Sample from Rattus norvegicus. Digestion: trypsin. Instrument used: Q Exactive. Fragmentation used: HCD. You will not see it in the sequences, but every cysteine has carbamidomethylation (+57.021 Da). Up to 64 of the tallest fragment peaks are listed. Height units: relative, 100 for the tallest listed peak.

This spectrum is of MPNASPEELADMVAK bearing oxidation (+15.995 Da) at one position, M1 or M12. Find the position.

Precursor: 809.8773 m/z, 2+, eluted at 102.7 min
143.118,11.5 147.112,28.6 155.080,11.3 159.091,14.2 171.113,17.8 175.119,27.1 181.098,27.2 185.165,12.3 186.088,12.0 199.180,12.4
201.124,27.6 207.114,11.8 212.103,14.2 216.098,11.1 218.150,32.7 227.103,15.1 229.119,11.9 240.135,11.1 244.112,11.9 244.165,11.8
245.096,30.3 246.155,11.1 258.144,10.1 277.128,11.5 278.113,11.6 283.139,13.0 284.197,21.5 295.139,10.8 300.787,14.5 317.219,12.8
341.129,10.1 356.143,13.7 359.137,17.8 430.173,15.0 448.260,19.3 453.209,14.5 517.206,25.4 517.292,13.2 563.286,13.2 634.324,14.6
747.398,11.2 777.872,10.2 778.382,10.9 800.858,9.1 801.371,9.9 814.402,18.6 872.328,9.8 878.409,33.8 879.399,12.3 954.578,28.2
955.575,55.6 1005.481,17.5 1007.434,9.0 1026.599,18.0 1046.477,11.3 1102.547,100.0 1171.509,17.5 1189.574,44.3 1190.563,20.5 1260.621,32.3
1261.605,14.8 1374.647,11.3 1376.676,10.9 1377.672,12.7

For y10 at 1102.547, y11 at 1189.574 and y12 at 1260.621, M1 gives a match and placement on M12 gives none. It sits on M1: M(+15.99)PNASPEELADMVAK.

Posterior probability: 0.99
Assigned peaks: 143.118 -> internal VA-CO | 147.112 -> y1 | 171.113 -> internal VA | 181.098 -> b2-CH4SO | 186.088 -> internal NA | 201.124 -> y2-NH3 | 212.103 -> internal PN | 218.150 -> y2 | 227.103 -> internal PE | 245.096 -> b2 | 283.139 -> internal PNA | 295.139 -> b3-CH4SO | 317.219 -> y3 | 341.129 -> b3-H2O | 356.143 -> internal PEE | 359.137 -> b3 | 430.173 -> b4 | 448.260 -> y4 | 453.209 -> b5-CH4SO | 517.206 -> b5 | 563.286 -> y5 | 634.324 -> y6 | 747.398 -> y7 | 777.872 -> precursor-CH4SO^2+ | 800.858 -> precursor-H2O^2+ | 801.371 -> precursor-NH3^2+ | 1005.481 -> y9 | 1102.547 -> y10 | 1171.509 -> b11 | 1189.574 -> y11 | 1260.621 -> y12 | 1374.647 -> y13